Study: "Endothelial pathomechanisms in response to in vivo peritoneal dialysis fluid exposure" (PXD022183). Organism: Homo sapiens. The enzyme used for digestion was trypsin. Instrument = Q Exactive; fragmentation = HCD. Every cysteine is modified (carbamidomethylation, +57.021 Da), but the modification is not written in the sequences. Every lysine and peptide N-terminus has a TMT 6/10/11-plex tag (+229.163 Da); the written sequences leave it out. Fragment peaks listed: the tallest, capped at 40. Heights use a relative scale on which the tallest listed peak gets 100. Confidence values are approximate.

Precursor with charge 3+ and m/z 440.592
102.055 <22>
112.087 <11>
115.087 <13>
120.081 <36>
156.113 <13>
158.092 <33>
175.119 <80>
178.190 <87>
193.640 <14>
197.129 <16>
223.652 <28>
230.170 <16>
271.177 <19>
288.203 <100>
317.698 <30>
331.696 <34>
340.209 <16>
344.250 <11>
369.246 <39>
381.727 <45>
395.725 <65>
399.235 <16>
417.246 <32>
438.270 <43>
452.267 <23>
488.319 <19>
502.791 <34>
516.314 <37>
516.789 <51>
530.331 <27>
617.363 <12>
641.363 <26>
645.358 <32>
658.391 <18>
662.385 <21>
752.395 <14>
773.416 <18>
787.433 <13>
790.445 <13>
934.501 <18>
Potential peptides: {"RFEQLELR": "confident"}
Mods: only the fixed ones
Elemental formula: C56[13C]4H99N16[15N]O16
Calculated mass: 1318.7560 Da
Explained intensity: 65%
Cleavages seen: 7 of 7
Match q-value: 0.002
Observed mass: 1318.754 Da
Peak identities:
- 288.203: y2
- 175.119: y1
- 395.725: b4++
- 516.789: b6++
- 516.314: b2-NH3
- 120.081: imm(F)
- 331.696: b3++
- 158.092: y1-NH3
- 645.358: b3-NH3
- 417.246: y3
- 530.331: y4
- 641.363: y5-NH3
- 452.267: b5++
- 102.055: imm(E)
- 662.385: b3
- 271.177: y2-NH3
- 658.391: y5
- 934.501: y7
- 773.416: b4-NH3
- 230.170: intact tag
- 399.235: y3-H2O
- 193.640: b1++
- 790.445: b4
- 787.433: y6
- 112.087: imm(R-NH3)